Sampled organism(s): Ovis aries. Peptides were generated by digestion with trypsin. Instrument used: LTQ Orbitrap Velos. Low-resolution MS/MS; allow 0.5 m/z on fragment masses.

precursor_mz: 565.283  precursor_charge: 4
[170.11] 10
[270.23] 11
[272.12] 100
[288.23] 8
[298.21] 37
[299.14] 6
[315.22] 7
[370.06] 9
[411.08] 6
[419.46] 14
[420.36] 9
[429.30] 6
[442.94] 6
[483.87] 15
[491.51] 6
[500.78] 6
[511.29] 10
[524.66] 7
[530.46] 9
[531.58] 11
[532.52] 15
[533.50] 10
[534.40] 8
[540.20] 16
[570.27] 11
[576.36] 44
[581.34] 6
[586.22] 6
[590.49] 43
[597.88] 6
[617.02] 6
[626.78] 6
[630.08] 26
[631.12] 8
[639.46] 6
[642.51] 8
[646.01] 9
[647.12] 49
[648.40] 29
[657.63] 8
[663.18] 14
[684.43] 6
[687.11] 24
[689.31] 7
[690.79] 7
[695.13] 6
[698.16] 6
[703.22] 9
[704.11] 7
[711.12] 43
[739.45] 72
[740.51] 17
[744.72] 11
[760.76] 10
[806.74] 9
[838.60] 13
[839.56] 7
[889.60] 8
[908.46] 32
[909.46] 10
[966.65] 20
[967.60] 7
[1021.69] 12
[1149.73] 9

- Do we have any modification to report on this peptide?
  Nope.

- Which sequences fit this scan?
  {"RGQSFYVQIDFNRPYDPR": "very high"}

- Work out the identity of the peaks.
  {"272.12": "y2", "429.30": "b4", "483.87": "b8++", "531.58": "b9-H2O++", "540.20": "b9++", "576.36": "b5", "581.34": "y9-H2O++", "590.49": "y9++", "597.88": "b10++", "647.12": "y10++", "711.12": "y11++", "739.45": "b6", "740.51": "b6 isotope", "760.76": "y12++", "806.74": "b13++", "838.60": "b7", "839.56": "b7 isotope", "966.65": "b8", "967.60": "b8 isotope"}

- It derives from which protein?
  Coagulation factor XIII A chain (JEQ12_010816, A0A835ZX10), residues 162 to 179; it is shared, with other genes numbering 1.

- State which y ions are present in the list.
  y2, y9, y10, y11 and y12.

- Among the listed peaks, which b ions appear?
  b4, b5, b6, b7, b8, b9, b10 and b13.